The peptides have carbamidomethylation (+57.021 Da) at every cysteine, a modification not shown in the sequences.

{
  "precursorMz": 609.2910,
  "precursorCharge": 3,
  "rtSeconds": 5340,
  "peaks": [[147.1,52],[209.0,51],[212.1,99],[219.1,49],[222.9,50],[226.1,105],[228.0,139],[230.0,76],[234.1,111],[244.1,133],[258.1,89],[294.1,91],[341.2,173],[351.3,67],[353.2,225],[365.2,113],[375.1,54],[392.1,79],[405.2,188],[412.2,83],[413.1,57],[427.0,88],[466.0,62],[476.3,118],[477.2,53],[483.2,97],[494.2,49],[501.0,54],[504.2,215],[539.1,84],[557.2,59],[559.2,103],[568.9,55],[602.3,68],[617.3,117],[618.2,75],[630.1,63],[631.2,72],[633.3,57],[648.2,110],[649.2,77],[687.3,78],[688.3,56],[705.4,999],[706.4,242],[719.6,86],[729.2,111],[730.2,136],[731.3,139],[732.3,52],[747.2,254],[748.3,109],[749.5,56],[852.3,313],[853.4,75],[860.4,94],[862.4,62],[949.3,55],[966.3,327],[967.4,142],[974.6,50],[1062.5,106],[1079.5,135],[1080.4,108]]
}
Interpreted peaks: y1 = 147.1, b2-18 = 226.1, b2 = 244.1, y2 = 294.1, b3 = 341.2, y6^2 = 353.2, y3 = 365.2, y7^2 = 427.0, y4-18 = 476.3, b4-18 = 483.2, y4 = 494.2, b5-17 = 631.2, b5 = 648.2, y6-18 = 687.3, y6 = 705.4, y6 M+1 = 706.4, b6-18 = 729.2, b6-17 = 730.2, b12^2 = 731.3, b6 = 747.2, b6 M+1 = 748.3, y7 = 852.3, y7 M+1 = 853.4, b7 = 860.4, y8 = 966.3, y8 M+1 = 967.4, b8 = 974.6, y9-17 = 1062.5, y9 = 1079.5, y9 M+1 = 1080.4
Best candidate: ENPCFVINFPNEAFK
P(correct): 99%
Also possible: none
PTMs: only the fixed ones; Formula: C84H120N20O24S; Monoisotopic mass: 1824.8505 Da; Explained intensity: 64%; Backbone bonds with an ion: 11 of 14; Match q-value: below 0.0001; Protein: Flavin reductase-like protein (HMPREF0389_01506, D6GTR7); Location: 73-87; Protein's organism: Filifactor alocis; Order not shown by the fragments: E1-N2, C4-F5, P10-N11

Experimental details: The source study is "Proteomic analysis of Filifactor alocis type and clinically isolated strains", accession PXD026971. In terms of species, the sample is from Filifactor alocis. Protease: trypsin. The instrument was Orbitrap Fusion, and the fragmentation method was HCD. Fragment masses are of low resolution, good to about 0.5 m/z.